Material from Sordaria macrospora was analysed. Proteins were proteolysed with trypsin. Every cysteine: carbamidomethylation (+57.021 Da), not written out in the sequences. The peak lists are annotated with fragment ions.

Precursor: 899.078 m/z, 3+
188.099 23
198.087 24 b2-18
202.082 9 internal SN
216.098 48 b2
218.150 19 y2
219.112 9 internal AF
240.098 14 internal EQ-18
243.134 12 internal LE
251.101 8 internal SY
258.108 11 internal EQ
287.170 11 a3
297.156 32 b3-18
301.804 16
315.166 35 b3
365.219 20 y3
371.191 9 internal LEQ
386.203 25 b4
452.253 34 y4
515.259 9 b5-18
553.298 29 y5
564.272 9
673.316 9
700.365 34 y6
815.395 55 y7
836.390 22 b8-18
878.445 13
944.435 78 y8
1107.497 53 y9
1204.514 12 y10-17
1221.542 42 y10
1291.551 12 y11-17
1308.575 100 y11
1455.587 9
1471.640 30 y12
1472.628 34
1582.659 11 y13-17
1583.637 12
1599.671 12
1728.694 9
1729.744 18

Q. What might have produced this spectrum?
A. NTVAFASYLEQYSNYEDFTSFAK, 0.99

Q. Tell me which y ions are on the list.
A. y2, y3, y4, y5, y6, y7, y8, y9, y10, y11 and y12.